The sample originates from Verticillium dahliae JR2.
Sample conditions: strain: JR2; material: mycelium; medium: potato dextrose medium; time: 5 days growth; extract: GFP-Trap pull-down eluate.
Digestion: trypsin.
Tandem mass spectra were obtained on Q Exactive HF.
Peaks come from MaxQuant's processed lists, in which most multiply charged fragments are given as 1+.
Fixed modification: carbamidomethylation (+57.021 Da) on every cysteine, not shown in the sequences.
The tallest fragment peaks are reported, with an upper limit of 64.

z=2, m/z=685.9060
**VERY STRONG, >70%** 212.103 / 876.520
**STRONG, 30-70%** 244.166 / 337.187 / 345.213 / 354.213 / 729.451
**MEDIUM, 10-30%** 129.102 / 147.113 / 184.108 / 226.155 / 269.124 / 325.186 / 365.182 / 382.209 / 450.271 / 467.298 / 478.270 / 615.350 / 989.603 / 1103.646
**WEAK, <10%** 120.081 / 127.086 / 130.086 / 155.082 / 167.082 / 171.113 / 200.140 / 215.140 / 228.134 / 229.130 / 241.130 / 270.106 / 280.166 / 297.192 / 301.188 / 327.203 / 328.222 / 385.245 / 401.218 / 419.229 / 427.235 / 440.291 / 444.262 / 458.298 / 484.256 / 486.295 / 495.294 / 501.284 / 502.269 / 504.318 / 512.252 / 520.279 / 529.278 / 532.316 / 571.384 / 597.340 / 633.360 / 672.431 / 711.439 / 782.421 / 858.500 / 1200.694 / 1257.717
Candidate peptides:
1. IGPNIFGTIITPK [secure, 99%]
Modified residues: none
Formula: C65H107N15O17
Error: +0.4 ppm
Ions assigned: 120.081 -> imm F, 127.086 -> int GP-CO, 129.102 -> y1-H2O, 130.086 -> y1-NH3, 147.113 -> y1, 155.082 -> int GP, 171.113 -> b2, 184.108 -> int PN-CO, 200.140 -> int NI-CO, 212.103 -> int PN, 215.140 -> int TI, 226.155 -> y2-H2O, 228.134 -> int NI, 244.166 -> y2, 269.124 -> int GPN, 325.186 -> int PNI, 327.203 -> y3-H2O, 328.222 -> int TII, 345.213 -> y3, 354.213 -> a4, 365.182 -> b4-NH3, 382.209 -> b4, 385.245 -> int GTII, 419.229 -> int IFGT, 440.291 -> y4-H2O, 458.298 -> y4, 467.298 -> a5, 478.270 -> b5-NH3, 495.294 -> b5, 529.278 -> int PNIFG, 571.384 -> y5, 672.431 -> y6, 711.439 -> y7-H2O, 729.451 -> y7, 782.421 -> b8-H2O, 876.520 -> y8, 989.603 -> y9, 1103.646 -> y10, 1200.694 -> y11, 1257.717 -> y12